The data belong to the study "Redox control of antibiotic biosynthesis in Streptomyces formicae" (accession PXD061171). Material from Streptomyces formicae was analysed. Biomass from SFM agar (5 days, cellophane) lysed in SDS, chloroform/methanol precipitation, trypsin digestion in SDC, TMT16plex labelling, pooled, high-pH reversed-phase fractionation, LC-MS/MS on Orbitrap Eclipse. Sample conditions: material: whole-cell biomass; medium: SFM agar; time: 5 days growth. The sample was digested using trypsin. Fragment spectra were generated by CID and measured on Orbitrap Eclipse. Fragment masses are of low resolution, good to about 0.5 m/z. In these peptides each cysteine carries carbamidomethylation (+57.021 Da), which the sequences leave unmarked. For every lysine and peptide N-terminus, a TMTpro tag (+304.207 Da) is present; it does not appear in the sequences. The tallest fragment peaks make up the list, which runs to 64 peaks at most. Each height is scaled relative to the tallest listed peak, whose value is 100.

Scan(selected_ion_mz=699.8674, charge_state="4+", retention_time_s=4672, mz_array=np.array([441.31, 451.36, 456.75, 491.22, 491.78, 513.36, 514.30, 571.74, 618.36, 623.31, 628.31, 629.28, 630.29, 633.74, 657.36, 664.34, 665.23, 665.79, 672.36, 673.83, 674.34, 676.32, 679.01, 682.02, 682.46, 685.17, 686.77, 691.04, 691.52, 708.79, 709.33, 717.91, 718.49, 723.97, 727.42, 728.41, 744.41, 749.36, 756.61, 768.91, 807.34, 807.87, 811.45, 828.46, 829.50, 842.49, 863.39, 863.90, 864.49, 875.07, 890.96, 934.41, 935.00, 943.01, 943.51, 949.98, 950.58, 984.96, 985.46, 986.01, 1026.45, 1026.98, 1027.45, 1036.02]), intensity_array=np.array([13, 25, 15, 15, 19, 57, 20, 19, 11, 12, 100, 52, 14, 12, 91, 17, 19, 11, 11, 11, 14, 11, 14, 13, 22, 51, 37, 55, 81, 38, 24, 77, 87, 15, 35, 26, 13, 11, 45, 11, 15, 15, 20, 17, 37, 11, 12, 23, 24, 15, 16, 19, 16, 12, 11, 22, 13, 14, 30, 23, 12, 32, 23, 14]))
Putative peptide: TEEFTSGGFRPVIGDATVDPAAVR
Reliability: 99%
Monoisotopic mass: 2795.4415 Da | Share of listed intensity explained: 29% | Bond coverage: 11 of 23 | Source protein: Multifunctional 2-oxoglutarate metabolism enzyme (KY5_5413c, A0A291QFE9) | Protein positions: 1113-1136 | Organism: Streptomyces formicae | Observed mass: 2795.440 Da | Order taken from the database: T1-E3, S6-G8, P11-I13, G14-A16, P20-R24
Annotation: {"628.31": "y6", "513.36": "y5", "691.04": "y14^2", "629.28": "y6+i", "708.79": "b10^2", "727.42": "y7", "985.46": "b16^2", "514.30": "y5+i", "811.45": "b4", "664.34": "b3", "828.46": "y8", "943.01": "y19^2", "863.39": "b13^2", "768.91": "y15^2", "842.49": "y16^2"}